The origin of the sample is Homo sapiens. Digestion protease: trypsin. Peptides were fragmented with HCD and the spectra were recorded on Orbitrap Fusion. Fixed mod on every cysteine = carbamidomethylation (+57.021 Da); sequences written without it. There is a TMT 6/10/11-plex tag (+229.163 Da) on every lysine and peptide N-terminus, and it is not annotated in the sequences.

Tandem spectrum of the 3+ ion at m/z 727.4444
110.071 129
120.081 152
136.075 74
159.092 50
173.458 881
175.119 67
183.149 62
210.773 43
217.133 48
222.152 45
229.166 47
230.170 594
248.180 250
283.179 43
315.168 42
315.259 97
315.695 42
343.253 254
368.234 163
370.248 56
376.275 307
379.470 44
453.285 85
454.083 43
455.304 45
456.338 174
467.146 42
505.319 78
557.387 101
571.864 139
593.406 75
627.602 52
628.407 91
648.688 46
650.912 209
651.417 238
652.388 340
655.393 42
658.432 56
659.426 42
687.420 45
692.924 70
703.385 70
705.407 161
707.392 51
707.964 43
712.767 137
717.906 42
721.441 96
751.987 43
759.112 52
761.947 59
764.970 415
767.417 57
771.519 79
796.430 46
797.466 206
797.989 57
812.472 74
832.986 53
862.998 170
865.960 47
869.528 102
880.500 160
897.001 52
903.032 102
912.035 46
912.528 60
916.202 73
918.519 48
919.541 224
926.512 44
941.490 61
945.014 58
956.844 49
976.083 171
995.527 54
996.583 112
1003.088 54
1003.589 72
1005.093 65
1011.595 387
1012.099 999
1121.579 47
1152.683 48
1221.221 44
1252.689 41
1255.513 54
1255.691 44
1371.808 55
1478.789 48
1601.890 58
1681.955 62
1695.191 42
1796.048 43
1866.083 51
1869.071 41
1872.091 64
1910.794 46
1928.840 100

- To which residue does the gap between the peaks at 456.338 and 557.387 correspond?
  They sit 101.049 apart, and that matches threonine (T) (residue mass 101.048).

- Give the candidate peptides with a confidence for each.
  LLTTIGKDLDFEK [0.99]

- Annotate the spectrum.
  120.081 [imm F] | 230.170 [tag ion] | 315.259 [a1] | 343.253 [b1] | 376.275 [y1] | 456.338 [b2] | 505.319 [y2] | 557.387 [b3] | 593.406 [b7(2+)] | 650.912 [b8(2+)] | 651.417 [b8(2+) M+1] | 652.388 [y3] | 658.432 [b4] | 705.407 [y8(2+)] | 721.441 [precursor-H2O(3+)] | 761.947 [y9(2+)] | 764.970 [b10(2+)] | 767.417 [y4] | 771.519 [b5] | 812.472 [y10(2+)] | 862.998 [y11(2+)] | 880.500 [y5] | 903.032 [b12(2+)] | 919.541 [y12(2+)] | 995.527 [y6]

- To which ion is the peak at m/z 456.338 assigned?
  The peak at m/z 456.338 is assigned to b2, which represents the first 2 residues (LL), charge 1+.